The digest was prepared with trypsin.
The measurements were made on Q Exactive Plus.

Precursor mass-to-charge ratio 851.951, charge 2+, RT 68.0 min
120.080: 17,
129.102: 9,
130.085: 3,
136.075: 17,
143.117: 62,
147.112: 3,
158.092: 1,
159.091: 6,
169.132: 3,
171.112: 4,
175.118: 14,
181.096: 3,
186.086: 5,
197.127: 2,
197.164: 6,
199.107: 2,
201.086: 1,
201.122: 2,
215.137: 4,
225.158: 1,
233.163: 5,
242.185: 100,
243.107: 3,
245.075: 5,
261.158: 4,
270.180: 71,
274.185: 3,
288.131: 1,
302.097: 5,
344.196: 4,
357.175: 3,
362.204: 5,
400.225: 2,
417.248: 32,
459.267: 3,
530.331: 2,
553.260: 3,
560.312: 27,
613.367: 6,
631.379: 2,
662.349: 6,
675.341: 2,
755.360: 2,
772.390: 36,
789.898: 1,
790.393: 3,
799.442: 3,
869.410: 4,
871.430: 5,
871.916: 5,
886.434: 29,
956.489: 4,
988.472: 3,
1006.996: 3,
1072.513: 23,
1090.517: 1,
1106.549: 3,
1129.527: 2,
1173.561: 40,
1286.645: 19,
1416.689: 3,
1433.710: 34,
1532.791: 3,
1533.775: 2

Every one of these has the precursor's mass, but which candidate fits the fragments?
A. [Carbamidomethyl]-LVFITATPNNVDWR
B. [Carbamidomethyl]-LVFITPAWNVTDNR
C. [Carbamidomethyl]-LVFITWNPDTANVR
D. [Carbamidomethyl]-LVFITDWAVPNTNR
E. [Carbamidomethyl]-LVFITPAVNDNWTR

C, i.e. [Carbamidomethyl]-LVFITWNPDTANVR. Counting the matched b and y ions gives 11 for A, 11 for B, 17 for C, 11 for D and 11 for E.

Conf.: 85%
What each peak is: y1 at 175.118; y2 at 274.185; y4 at 459.267; y5 at 560.312; y6 at 675.341; y7 at 772.390; y8 at 886.434; y9 at 1072.513; y10 at 1173.561; y11 at 1286.645; y12 at 1433.710; y13 at 1532.791; b1 at 171.112; b2 at 270.180; b3 at 417.248; b4 at 530.331; b5 at 631.379; y1-NH3 at 158.092; y7-NH3 at 755.360; y8-NH3 at 869.410; y12-NH3 at 1416.689; b5-H2O at 613.367; b6-H2O at 799.442; a1 at 143.117; a2 at 242.185; int AN at 186.086; int IT-H2O at 197.127; int IT at 215.137; int FI-CO at 233.163; int FI at 261.158; int TW at 288.131; int FIT-H2O at 344.196; int FIT at 362.204; immonium F at 120.080; immonium W at 159.091